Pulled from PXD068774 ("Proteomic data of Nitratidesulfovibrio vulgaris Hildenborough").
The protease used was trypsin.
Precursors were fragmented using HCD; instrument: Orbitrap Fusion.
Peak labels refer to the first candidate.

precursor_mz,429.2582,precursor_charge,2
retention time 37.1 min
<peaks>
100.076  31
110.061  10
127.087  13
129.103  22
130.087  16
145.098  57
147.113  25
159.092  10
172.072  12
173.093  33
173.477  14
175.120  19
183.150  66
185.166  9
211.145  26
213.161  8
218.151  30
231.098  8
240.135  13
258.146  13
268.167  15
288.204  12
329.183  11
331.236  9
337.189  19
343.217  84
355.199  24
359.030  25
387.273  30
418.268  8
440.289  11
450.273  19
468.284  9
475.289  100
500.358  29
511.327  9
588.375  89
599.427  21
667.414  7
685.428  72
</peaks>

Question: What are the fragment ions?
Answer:
y1: 147.113
y2: 218.151
y3: 331.236
y4: 418.268
y5: 475.289
y6: 588.375
y7: 685.428
y7 2+: 343.217
b2: 173.093
y1-H2O: 129.103
y1-NH3: 130.087
y7-H2O: 667.414
a2: 145.098
internal PL-CO: 183.150
internal PL: 211.145
internal LGS-H2O: 240.135
internal LGS: 258.146
internal PLG: 268.167
internal GSIA: 329.183
internal PLGS: 355.199
internal PLGSI: 468.284

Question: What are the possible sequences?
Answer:
1. ATPLGSIAK (prob. 99%)